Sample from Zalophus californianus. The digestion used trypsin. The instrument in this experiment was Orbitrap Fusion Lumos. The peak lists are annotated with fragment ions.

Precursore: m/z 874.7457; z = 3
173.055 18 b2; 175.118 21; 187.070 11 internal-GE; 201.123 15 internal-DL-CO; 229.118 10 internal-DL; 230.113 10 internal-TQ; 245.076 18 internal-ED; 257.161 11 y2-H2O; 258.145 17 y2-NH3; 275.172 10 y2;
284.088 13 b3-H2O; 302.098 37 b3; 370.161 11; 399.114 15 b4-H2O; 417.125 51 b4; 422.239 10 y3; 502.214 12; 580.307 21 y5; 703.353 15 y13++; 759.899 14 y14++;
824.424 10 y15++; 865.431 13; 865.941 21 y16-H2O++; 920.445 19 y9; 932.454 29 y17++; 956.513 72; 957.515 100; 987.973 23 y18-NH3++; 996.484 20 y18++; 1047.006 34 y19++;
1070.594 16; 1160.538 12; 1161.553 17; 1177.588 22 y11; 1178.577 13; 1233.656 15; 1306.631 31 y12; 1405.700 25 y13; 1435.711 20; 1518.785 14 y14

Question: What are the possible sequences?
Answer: DGEDLTQDTELVETRPAGDGTFQK
Confidence: confident

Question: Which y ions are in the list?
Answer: y2, y3, y5, y9, y11, y12, y13, y14, y15, y17, y18 and y19.

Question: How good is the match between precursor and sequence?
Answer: The mass error is +2.3 ppm, as the calculated m/z is 874.7437.